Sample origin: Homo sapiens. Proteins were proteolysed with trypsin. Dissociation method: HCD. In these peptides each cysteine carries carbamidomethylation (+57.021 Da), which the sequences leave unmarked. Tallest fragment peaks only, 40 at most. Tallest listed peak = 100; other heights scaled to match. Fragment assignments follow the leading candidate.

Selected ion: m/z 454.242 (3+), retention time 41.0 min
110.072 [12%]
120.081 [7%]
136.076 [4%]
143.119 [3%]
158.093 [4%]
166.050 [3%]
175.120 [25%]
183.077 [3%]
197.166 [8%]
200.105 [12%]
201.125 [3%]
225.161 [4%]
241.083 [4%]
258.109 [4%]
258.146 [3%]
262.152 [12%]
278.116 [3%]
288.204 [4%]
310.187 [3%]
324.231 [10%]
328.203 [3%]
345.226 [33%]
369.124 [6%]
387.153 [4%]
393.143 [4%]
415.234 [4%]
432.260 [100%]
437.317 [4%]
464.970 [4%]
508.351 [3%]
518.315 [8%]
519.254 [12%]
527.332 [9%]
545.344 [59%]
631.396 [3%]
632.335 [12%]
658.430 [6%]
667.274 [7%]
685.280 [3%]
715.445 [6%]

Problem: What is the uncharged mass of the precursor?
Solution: The m/z less the proton mass (1.00728), all multiplied by 3, is 1359.704 Da.

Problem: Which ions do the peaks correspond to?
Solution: [(175.120, "y1 +R"), (288.204, "y2 +L"), (345.226, "y3 +G"), (432.260, "y4 +S"), (545.344, "y5 +L"), (658.430, "y6 +L"), (715.445, "y7 +G"), (200.105, "b2 +AQ"), (158.093, "y1-NH3"), (328.203, "y3-NH3"), (415.234, "y4-NH3"), (527.332, "y5-H2O"), (183.077, "b2-NH3"), (685.280, "b7-H2O"), (201.125, "int. LS"), (258.109, "int. QE"), (258.146, "int. LSG"), (387.153, "int. QEE")]

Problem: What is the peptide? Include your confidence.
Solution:
1) AQEESTGLLSGLR (0.99)

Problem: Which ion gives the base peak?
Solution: Ion y4 is the peak at m/z 432.260: the last 4 residues (SGLR), charge 1+.

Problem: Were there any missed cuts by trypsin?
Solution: No, none.

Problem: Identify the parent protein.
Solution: General transcription factor IIH subunit 4 (GTF2H4, Q92759), residues 82 to 94.

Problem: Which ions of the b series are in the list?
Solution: b2.